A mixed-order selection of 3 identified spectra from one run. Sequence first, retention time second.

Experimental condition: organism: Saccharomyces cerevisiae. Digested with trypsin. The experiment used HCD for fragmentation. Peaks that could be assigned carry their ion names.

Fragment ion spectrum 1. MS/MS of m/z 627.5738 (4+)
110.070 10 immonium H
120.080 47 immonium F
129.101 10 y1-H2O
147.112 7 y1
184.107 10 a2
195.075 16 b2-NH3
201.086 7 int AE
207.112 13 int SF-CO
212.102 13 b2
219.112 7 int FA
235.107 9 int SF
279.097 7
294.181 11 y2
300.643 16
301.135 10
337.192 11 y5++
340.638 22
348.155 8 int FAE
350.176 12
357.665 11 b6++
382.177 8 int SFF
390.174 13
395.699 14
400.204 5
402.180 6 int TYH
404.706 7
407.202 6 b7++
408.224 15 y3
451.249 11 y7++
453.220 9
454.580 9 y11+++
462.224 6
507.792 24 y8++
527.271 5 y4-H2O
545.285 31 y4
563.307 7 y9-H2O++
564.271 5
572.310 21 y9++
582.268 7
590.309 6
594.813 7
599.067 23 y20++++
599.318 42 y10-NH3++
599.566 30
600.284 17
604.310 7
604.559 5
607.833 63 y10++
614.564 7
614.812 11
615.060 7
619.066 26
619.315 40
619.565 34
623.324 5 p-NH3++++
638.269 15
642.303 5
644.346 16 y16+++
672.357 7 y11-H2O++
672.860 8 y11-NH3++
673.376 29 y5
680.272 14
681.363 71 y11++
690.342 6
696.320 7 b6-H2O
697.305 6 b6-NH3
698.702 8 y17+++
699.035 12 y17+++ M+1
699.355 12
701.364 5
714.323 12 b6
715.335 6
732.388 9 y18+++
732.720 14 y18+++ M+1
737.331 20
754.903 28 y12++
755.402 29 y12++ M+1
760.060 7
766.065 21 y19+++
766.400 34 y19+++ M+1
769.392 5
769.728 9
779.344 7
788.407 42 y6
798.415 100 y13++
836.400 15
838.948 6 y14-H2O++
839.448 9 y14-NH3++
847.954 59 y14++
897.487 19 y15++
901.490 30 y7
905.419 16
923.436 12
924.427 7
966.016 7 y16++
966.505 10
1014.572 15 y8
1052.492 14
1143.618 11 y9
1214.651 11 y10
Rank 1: NPTTYHVVSFFAELLDKHNFK, 99%
Eluted at 106.2 min

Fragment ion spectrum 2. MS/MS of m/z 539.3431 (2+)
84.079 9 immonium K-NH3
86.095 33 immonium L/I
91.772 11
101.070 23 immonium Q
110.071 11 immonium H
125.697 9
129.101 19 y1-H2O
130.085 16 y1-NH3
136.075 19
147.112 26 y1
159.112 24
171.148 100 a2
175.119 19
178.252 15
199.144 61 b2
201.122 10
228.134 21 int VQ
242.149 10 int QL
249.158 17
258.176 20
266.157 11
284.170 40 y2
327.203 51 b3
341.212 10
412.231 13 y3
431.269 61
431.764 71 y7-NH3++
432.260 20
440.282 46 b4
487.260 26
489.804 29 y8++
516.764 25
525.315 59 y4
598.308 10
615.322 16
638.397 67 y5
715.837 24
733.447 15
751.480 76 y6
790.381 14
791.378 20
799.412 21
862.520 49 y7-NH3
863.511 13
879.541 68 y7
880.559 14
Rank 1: VVQLILQHK, 99%
Eluted at 69.0 min

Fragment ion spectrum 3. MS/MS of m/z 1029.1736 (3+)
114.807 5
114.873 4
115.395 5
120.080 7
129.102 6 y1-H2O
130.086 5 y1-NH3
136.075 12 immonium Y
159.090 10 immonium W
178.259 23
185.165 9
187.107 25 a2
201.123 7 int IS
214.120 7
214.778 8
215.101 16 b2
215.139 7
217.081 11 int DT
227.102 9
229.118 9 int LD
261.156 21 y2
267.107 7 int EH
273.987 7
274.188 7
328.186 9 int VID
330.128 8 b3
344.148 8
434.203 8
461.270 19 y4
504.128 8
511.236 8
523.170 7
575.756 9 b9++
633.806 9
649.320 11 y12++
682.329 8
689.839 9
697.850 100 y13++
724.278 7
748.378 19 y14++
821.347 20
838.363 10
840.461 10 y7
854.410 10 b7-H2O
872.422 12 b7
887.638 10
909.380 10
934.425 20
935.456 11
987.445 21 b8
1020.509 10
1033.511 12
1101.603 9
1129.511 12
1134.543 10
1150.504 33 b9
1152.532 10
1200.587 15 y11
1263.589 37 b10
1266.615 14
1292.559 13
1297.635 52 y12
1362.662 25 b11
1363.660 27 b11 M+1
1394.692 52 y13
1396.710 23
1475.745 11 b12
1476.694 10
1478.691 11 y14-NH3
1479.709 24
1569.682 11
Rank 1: DVDWDKLDYLVIDTPPGTSDEHISINK, 99%
Eluted at 101.5 min